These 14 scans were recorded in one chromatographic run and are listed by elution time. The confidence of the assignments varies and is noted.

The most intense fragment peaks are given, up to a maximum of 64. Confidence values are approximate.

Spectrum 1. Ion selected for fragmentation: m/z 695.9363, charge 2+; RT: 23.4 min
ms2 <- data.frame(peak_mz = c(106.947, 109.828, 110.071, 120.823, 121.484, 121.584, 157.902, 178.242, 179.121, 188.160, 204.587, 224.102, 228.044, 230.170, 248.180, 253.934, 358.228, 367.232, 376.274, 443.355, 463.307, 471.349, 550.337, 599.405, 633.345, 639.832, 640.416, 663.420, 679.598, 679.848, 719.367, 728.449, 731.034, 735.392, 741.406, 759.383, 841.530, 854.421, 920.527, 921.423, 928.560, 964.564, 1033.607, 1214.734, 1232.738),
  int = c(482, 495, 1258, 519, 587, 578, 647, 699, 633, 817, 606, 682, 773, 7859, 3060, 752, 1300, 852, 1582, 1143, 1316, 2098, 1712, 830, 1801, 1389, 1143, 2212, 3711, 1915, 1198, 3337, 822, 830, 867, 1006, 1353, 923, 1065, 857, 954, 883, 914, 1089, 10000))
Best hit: K(+229.16)LQELSSK(+229.16)
Certainty: 80%
Next best: (+229.16)-KLQELSSK(+229.16) [15%]
Neutral mass: 1389.858 Da
Interpreted peaks (first sequence):
tag ion	230.170
b_4	728.449
y_4	663.420
b_2	471.349
y_3	550.337
y_1	376.274
b_5	841.530
y_2	463.307
a_2	443.355
y_6	920.527
b_6	928.560
y_7	1033.607
b_3	599.405

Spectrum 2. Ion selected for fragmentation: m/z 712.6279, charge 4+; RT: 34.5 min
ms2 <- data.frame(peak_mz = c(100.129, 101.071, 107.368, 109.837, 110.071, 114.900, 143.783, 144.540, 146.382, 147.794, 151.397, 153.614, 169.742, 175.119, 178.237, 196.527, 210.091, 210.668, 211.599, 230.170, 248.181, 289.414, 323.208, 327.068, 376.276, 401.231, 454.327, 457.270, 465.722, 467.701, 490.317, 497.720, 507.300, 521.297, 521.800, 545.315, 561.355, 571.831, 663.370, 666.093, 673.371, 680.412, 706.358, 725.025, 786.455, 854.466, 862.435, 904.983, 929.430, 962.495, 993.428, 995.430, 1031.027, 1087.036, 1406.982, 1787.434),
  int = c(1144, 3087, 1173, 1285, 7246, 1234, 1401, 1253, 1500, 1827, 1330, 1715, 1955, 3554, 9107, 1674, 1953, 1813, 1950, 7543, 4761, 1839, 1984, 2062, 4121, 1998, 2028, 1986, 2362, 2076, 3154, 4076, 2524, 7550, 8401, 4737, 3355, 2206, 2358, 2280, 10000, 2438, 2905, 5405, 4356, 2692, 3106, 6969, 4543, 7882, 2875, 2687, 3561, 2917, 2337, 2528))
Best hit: (+229.16)-DTVQIHDTTGK(+229.16)DC(+57.02)QDIANK(+229.16) via the M+1 peak
Certainty: 99%
Molecular formula: C111[13C]12H203N30[15N]3O41S; Share of listed intensity explained: 41%; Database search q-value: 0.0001; Neutral mass: 2846.482 Da (M+1 peak); Order not shown by the fragments: D1-V3, T9-D15
Interpreted peaks:
b_4	673.371
y_13^2+	962.495
tag ion	230.170
imm H	110.071
y_12^2+	904.983
b_15^3+	725.025
b_3	545.315
b_5	786.455
y_1	376.276
y_14^2+	1031.027
y_3	561.355
y_2	490.317
imm Q	101.071
b_15^2+	1087.036
y_11^2+	854.466

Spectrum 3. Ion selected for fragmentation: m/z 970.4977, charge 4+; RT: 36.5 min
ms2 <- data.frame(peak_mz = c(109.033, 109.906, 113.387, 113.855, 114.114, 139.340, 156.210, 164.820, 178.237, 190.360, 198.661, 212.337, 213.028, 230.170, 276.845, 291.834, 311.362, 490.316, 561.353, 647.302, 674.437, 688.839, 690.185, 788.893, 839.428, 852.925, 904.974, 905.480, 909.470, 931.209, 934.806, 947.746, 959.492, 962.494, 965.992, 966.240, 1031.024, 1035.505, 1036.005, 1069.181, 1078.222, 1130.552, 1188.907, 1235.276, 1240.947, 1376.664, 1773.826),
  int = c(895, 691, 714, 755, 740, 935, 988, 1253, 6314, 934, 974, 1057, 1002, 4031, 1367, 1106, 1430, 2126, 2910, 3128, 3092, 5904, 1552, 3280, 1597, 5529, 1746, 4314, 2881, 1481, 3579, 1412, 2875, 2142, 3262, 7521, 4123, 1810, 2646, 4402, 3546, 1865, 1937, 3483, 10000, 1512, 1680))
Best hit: (+229.16)-C(+57.02)QEPC(+57.02)K(+229.16)DTVQIHDTTGK(+229.16)DC(+57.02)QDIANK(+229.16) via the M+1 peak
Certainty: 90%
Molecular formula: C150[13C]16H273N41[15N]4O54S3; Share of listed intensity explained: 51%; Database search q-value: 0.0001; Neutral mass: 3877.962 Da (M+1 peak); Order not shown by the fragments: C1-E3, P4-D7, T8-V9, T14-D21, N24-K25
Interpreted peaks:
p-NH3^4+ isotope	966.240
b_7^2+	688.839
b_10^2+	852.925
y_12^2+ isotope	905.480
y_14^2+	1031.024
tag ion	230.170
b_9^2+	788.893
p-NH3^4+	965.992
b_3	647.302
y_4	674.437
y_3	561.353
b_11^2+	909.470
b_13^2+ isotope	1036.005
y_13^2+	962.494
y_2	490.316
b_13^2+	1035.505
y_12^2+	904.974
b_7	1376.664

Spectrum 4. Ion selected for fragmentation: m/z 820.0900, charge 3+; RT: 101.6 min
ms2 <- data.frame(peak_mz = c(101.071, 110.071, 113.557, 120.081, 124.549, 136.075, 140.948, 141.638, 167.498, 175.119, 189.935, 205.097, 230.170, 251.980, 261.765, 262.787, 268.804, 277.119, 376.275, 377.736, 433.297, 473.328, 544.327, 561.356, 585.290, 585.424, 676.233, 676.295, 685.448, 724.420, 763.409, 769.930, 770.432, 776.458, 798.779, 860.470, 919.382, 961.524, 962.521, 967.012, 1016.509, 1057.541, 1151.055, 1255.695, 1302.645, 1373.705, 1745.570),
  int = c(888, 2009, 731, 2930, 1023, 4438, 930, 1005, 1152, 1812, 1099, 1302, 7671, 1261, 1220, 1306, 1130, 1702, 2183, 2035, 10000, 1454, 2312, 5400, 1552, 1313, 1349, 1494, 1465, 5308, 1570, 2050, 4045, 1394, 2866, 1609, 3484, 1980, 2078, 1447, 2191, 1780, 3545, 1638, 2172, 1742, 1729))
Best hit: FGVQVDRVDQSAVGFEYQGK(+229.16)
Certainty: 90%
Molecular formula: C107[13C]4H169N28[15N]O34; Precursor error: -0.4 ppm; Share of listed intensity explained: 45%; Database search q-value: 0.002; Neutral mass: 2457.248 Da; Order not shown by the fragments: F1-G2, V3-D9, Q10-A12, G14-E16
Interpreted peaks:
y_2	433.297
tag ion	230.170
y_3	561.356
y_4	724.420
imm Y	136.075
imm F	120.081
y_3-NH3	544.327
b_9	1016.509
y_1	376.275
b_12	1302.645
y_7	1057.541
b_2	205.097
imm Q	101.071

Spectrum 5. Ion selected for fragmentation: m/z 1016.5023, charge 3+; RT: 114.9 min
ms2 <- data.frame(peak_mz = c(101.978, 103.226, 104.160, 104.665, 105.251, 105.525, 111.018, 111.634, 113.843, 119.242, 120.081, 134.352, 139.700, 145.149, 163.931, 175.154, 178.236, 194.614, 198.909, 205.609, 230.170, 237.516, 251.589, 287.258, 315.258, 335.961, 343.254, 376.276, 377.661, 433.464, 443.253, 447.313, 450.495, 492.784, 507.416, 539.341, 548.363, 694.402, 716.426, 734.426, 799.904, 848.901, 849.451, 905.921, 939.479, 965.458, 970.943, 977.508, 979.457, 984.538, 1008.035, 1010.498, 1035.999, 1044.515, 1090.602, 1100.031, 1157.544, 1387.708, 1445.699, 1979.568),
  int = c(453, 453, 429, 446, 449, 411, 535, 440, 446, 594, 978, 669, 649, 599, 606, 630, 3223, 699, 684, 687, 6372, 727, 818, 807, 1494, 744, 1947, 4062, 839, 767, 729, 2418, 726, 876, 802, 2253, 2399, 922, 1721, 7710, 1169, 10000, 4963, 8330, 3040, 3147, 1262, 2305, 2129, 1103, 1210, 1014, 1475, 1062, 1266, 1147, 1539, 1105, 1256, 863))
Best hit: (+229.16)-ISFRPGNQEC(+57.02)YDNFLQN(+0.98)GETAK(+229.16)
Certainty: 90%
Molecular formula: C127[13C]8H205N33[15N]2O43S; Precursor error: -0.3 ppm; Share of listed intensity explained: 64%; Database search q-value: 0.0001; Neutral mass: 3046.485 Da; Order not shown by the fragments: S2-D12, G18-E19
Interpreted peaks:
b_12^2+	848.901
b_13^2+	905.921
y_5	734.426
tag ion	230.170
y_6	849.451
y_1	376.276
y_2	447.313
y_3	548.363
y_7	977.508
b_14^2+	979.457
b_1	343.254
b_4-NH3	716.426
b_17^2+	1157.544
a_1	315.258
b_15^2+	1035.999
y_8	1090.602
b_14-NH3^2+	970.943
b_16^2+	1100.031
b_7-NH3	984.538
p-H2O^3+	1010.498
imm F	120.081

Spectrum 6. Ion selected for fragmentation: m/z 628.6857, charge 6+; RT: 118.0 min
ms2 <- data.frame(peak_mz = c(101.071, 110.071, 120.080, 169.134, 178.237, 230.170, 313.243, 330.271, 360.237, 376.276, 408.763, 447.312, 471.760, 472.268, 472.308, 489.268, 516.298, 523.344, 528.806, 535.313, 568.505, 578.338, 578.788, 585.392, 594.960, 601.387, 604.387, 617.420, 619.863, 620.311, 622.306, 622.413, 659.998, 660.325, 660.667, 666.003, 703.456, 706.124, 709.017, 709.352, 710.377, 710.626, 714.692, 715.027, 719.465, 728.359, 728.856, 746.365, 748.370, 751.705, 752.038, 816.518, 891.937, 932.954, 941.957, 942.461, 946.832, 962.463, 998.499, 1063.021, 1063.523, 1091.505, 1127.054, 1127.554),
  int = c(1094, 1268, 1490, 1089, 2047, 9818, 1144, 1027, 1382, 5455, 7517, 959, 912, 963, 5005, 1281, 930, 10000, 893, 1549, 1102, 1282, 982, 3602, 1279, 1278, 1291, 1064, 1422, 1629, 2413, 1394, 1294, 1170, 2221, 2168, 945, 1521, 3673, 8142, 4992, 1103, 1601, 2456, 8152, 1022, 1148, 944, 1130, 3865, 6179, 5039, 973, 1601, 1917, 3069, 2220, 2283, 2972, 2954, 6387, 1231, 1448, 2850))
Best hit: (+229.16)-QMMQVDEHARPQTTLEQLNK(+229.16)LPPVFK(+229.16) via the M+1 peak
Certainty: 99%
Molecular formula: C159[13C]12H280N41[15N]3O46S2; Share of listed intensity explained: 72%; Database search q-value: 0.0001; Neutral mass: 3766.071 Da (M+1 peak); Order not shown by the fragments: Q1-M2, V5-D6, H8-R10, P11-T14, L18-L21
Interpreted peaks:
y_2	523.344
tag ion	230.170
y_4	719.465
b_16^3+ isotope	709.352
y_5^2+	408.763
b_16^2+ isotope	1063.523
b_17^3+ isotope	752.038
y_1	376.276
y_5	816.518
int. NK(+229.16)	472.308
b_17^3+	751.705
b_16^3+	709.017
int. LNK(+229.16)	585.392
b_14^2+ isotope	942.461
b_15^2+	998.499
b_16^2+	1063.021
b_17^2+ isotope	1127.554
b_6	962.463
b_15^3+	666.003
b_14^2+	941.957
b_3	620.311
b_14-H2O^2+	932.954
imm F	120.080
b_17^2+	1127.054
y_3	622.413
y_4^2+	360.237
b_2	489.268
imm H	110.071
b_7	1091.505
b_10^2+ isotope	728.856
b_4	748.370
imm Q	101.071
b_10^2+	728.359

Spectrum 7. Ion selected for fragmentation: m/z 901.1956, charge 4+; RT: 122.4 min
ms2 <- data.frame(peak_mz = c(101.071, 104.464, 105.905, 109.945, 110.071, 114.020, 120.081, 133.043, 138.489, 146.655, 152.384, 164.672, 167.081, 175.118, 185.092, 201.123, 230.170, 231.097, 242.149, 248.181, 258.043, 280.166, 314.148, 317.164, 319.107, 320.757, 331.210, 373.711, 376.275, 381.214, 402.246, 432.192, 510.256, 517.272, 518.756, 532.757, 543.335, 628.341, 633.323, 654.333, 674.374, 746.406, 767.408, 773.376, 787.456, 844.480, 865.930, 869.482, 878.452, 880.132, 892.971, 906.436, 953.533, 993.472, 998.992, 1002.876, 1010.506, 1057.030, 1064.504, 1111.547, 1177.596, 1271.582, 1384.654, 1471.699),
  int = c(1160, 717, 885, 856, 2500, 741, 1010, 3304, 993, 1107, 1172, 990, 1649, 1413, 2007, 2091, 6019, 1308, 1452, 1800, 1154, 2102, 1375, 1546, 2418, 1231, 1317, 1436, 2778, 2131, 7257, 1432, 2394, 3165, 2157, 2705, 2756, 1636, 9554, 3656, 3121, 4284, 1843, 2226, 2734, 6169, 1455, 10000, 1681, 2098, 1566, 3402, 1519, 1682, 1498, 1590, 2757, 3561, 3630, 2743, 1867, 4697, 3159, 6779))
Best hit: C(+57.02)K(+229.16)DIC(+57.02)SALQANPSLTELSLC(+57.02)TNELHDAGVR
Certainty: 99%
Molecular formula: C146[13C]4H250N43[15N]O52S3; Precursor error: -0.1 ppm; Share of listed intensity explained: 63%; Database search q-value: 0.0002; Neutral mass: 3600.753 Da; Order not shown by the fragments: C1-D3, Q9-L17, N22-E23, G28-V29
Interpreted peaks:
b_3	633.323
y_4	402.246
y_13	1471.699
tag ion	230.170
y_11	1271.582
b_4	746.406
y_6	654.333
b_7	1064.504
b_17-H2O^2+	1057.030
b_5	906.436
a_1	133.043
y_5	517.272
y_12	1384.654
y_9	1010.506
y_10	1111.547
b_7^2+	532.757
imm H	110.071
int. C(+57.02)SA	319.107
int. SL	201.123
int. PS	185.092
b_8	1177.596
y_7	767.408
b_6	993.472
y_8-H2O	878.452
int. PS-H2O	167.081
b_3^2+	317.164
y_18-H2O^2+	998.992
int. LQ	242.149
b_4^2+	373.711
int. IC(+57.02)SA	432.192
y_1	175.118
int. QAN	314.148
y_3	331.210
int. TE	231.097
imm Q	101.071

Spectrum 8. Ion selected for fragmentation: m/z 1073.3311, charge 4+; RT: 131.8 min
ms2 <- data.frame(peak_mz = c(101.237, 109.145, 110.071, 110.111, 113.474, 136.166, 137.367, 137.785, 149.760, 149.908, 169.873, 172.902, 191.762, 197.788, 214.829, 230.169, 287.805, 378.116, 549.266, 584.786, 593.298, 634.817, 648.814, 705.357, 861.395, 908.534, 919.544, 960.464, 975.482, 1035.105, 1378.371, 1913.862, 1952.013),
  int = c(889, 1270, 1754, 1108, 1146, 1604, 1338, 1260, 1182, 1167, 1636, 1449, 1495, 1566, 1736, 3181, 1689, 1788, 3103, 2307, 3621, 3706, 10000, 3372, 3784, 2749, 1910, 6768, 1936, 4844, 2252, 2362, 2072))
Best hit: (+229.16)-MEGGGAEVHAQLPSLEGGLSAPGVNLEGTDVSLK(+229.16)GPK(+229.16) via the M+1 peak
Certainty: 90%
Molecular formula: C178[13C]12H313N46[15N]3O60S; Share of listed intensity explained: 53%; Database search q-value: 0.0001; Neutral mass: 4289.295 Da (M+1 peak); Order not shown by the fragments: M1-E7, P13-G18, L19-A21, P22-V24, N25-K37
Interpreted peaks:
b_11^2+	648.814
b_8	960.464
y_16^2+	1035.105
b_7	861.395
b_12^2+	705.357
tag ion	230.169
b_9^2+	549.266
y_13^2+	908.534
b_10^2+	584.786
b_18^2+	975.482
imm H	110.071

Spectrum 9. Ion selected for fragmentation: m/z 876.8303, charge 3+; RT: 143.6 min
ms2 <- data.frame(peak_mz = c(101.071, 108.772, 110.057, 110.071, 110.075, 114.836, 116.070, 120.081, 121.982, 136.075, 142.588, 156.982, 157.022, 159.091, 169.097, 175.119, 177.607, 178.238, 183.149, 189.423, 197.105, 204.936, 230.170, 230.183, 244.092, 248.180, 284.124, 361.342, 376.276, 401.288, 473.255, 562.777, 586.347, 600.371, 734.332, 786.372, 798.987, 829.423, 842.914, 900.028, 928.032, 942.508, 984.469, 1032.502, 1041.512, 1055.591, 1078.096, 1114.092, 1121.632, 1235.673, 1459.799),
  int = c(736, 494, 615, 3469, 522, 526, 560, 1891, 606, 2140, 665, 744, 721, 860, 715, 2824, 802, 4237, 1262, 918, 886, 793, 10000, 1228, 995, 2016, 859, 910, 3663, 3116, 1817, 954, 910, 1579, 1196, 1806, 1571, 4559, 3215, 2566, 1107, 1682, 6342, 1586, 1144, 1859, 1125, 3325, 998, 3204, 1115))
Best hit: (+229.16)-QDLQDLLIAK(+229.16)EEQEDLLR via the M+1 peak
Certainty: 99%
Molecular formula: C109[13C]8H197N27[15N]2O38; Share of listed intensity explained: 39%; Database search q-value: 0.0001; Neutral mass: 2627.469 Da (M+1 peak); Order not shown by the fragments: Q1-D2, L3-D5, A9-K10, Q13-D15
Interpreted peaks:
tag ion	230.170
b_5	829.423
b_15^2+	1114.092
y_3	401.288
y_1	175.119
y_13^2+	900.028
b_7	1055.591
b_2	473.255
b_6	942.508
b_10^2+	798.987
y_10	1459.799
b_12^2+	928.032
imm Q	101.071

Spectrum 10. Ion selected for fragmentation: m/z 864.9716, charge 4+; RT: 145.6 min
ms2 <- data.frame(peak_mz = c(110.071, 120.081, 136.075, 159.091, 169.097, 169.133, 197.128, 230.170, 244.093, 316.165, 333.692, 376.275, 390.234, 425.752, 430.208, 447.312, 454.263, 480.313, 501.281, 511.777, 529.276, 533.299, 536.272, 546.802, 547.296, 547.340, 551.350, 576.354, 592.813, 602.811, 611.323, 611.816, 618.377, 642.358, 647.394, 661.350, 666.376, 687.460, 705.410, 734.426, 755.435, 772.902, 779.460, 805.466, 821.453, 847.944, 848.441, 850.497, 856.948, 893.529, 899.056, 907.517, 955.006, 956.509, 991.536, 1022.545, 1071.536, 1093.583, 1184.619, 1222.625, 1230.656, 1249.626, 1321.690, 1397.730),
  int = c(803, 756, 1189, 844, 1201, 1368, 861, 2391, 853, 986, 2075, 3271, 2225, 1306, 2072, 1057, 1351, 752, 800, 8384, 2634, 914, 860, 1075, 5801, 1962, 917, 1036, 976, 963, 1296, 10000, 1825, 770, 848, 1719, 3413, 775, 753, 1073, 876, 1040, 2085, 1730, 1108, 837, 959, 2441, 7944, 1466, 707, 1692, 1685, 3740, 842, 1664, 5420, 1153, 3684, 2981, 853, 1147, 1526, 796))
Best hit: no confident match
Neutral mass: 3455.857 Da

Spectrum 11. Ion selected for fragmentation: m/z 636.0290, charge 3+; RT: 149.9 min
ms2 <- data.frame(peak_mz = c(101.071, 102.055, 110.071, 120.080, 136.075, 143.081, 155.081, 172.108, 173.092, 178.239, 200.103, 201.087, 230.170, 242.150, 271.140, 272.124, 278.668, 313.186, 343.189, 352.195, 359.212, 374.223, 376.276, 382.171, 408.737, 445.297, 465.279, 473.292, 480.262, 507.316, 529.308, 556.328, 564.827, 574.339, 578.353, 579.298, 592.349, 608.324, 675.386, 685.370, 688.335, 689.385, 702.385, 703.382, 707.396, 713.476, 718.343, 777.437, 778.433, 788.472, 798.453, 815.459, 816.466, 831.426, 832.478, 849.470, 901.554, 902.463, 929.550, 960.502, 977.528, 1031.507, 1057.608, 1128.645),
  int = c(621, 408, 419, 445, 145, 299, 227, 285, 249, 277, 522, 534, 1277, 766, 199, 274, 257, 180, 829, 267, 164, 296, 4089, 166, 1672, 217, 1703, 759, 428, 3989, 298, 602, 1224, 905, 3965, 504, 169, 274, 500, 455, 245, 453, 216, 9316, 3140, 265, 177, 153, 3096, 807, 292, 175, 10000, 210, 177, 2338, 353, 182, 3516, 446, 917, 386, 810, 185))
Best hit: (+229.16)-GSVTELIQAAEAMK(+229.16)
Certainty: 99%
Molecular formula: C77[13C]8H146N18[15N]2O26S; Precursor error: +0.2 ppm; Share of listed intensity explained: 84%; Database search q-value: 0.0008; Neutral mass: 1905.065 Da; Order not shown by the fragments: G1-S2
Interpreted peaks:
b_6	816.466
b_5	703.382
y_1	376.276
y_2	507.316
y_3	578.353
b_7	929.550
y_4	707.396
y_5	778.433
y_6	849.470
tag ion	230.170
y_7	977.528
b_4	574.339
b_8	1057.608
a_6	788.472
int. IQ	242.150
b_3	473.292
imm Q	101.071
b_4-H2O	556.328
int. AE	201.087
int. QA	200.103
a_5	675.386
b_5-H2O	685.370
y_4-H2O	689.385
y_7-NH3	960.502
y_7-H2O^2+	480.262
imm E	102.055
a_7	901.554
int. AA	143.081
b_2	374.223
b_6-H2O	798.453
int. QA-CO	172.108
int. AAE	272.124
int. AE-CO	173.092
a_3	445.297
int. QAA	271.140
b_9	1128.645
int. IQA	313.186

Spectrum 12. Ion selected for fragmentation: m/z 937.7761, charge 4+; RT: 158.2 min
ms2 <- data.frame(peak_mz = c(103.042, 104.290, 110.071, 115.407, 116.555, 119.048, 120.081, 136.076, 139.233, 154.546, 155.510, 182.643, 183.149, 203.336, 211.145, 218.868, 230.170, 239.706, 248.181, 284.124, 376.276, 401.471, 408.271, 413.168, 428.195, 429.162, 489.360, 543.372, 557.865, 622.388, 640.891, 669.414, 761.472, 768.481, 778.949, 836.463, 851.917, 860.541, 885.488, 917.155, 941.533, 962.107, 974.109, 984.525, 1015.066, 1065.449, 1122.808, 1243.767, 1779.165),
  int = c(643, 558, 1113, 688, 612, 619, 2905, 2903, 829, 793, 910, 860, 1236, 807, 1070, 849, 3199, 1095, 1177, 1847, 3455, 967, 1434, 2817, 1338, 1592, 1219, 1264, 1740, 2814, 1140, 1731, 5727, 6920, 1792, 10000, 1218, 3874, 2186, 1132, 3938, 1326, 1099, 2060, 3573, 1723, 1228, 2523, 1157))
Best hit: (+229.16)-K(+229.16)LDVSIEPSEDPLFPADELYGIVGTNLK(+229.16) via the M+1 peak
Certainty: 90%
Molecular formula: C163[13C]12H279N34[15N]3O52; Share of listed intensity explained: 61%; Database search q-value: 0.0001; Neutral mass: 3747.075 Da (M+1 peak); Order not shown by the fragments: K1-D3, V4-I6, P8-E10, P12-L13, P15-I22, G24-N26
Interpreted peaks:
b_11^2+	836.463
y_5	761.472
b_13^2+	941.533
y_6	860.541
b_14^2+	1015.066
y_1	376.276
tag ion	230.170
imm F	120.081
imm Y	136.076
int. PADE	413.168
b_7^2+	622.388
b_7	1243.767
int. PAD	284.124
b_10^2+	778.949
b_6^2+	557.865
int. PSED	429.162
b_3^2+	408.271
int. PL-CO	183.149
y_2	489.360
int. PL	211.145

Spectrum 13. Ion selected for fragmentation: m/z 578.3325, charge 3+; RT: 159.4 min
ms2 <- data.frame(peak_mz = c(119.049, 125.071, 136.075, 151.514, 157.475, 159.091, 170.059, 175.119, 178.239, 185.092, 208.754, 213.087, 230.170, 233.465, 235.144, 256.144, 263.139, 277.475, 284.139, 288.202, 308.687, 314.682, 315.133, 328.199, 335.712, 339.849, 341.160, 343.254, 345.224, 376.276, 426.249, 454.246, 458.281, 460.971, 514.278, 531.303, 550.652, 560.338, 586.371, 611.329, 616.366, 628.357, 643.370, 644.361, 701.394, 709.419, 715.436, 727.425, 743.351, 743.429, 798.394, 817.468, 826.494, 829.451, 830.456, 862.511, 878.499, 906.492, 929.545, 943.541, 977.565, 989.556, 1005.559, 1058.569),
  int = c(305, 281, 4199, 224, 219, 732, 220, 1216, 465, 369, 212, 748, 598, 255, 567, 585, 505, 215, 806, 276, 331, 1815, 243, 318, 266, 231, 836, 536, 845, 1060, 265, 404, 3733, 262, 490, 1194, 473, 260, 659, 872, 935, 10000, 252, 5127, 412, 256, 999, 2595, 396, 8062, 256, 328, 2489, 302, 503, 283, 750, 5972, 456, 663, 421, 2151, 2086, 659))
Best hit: (+229.16)-LDWVYVVPWGIR via the M+1 peak
Certainty: 99%
Molecular formula: C83[13C]4H127N18[15N]O18; Share of listed intensity explained: 83%; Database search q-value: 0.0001; Neutral mass: 1731.976 Da (M+1 peak); Order not shown by the fragments: none
Interpreted peaks:
y_5	628.357
b_4	743.429
b_5	906.492
b_3	644.361
imm Y	136.075
b_2	458.281
y_6	727.425
y_7	826.494
y_8	989.556
b_6	1005.559
y_5^2+	314.682
y_1	175.119
y_4	531.303
a_4	715.436
a_3	616.366
y_5-NH3	611.329
y_3	345.224
int. PWG	341.160
int. PW	284.139
a_5	878.499
imm W	159.091
tag ion	230.170
int. PW-CO	256.144
int. VY-CO	235.144
b_1	343.254
int. VY	263.139
y_4-NH3	514.278
a_6	977.565
int. PWGI	454.246
y_3-NH3	328.199
y_2	288.202

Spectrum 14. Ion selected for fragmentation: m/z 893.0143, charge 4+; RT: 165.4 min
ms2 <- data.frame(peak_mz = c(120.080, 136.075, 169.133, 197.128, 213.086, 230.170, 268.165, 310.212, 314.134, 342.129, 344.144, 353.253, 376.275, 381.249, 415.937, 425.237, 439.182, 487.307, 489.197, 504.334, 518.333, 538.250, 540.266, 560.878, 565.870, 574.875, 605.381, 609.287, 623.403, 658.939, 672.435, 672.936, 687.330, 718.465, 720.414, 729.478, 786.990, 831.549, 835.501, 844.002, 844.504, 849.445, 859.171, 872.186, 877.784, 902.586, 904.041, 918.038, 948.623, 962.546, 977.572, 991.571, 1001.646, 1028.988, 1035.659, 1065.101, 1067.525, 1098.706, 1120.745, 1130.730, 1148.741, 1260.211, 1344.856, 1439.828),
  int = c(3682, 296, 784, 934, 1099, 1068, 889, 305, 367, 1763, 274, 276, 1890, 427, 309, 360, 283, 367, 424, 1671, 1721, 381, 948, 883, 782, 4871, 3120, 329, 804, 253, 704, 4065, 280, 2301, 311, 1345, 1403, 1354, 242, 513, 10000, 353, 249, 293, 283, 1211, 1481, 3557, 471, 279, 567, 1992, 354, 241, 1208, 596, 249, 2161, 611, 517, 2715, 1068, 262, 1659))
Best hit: (+229.16)-K(+229.16)LTFSIPVIDDFFFPDEPVALLTQK(+229.16) via the M+1 peak
Certainty: 99%
Molecular formula: C163[13C]12H270N31[15N]3O44; Share of listed intensity explained: 89%; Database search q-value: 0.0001; Neutral mass: 3568.028 Da (M+1 peak); Order not shown by the fragments: K1-F4, P15-E17
Interpreted peaks:
b_11^2+	844.504
b_6^2+	574.875
b_8^2+	672.936
imm F	120.080
b_12^2+	918.038
y_3	605.381
b_6	1148.741
y_4	718.465
y_8	1098.706
b_13^2+	991.571
y_1	376.275
int. PDE	342.129
b_5^2+	518.333
y_2	504.334
y_11	1439.828
b_10^2+	786.990
y_5	831.549
b_9^2+	729.478
y_6	902.586
b_5	1035.659
int. PD	213.086
tag ion	230.170
int. PVIDD	540.266
int. PV	197.128
int. PVA	268.165
b_7^2+	623.403
int. PV-CO	169.133
b_6-H2O^2+	565.870
a_6	1120.745
b_14^2+	1065.101
b_6-H2O	1130.730
b_4	948.623
int. PVAL	381.249
int. FPDE	489.197
int. PDEPV	538.250
y_2-NH3	487.307
int. PVID	425.237
y_7	1001.646
int. PDEPVA	609.287
y_11^2+	720.414
int. IPV	310.212
int. PDEP	439.182
int. PVIDDF	687.330
int. IDD	344.144
b_8	1344.856
b_11-H2O^2+	835.501

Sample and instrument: The specimen is from Felis catus. Sample details: material: kidney medulla. Enzyme used for proteolysis: trypsin. Spectra from Orbitrap Fusion Lumos.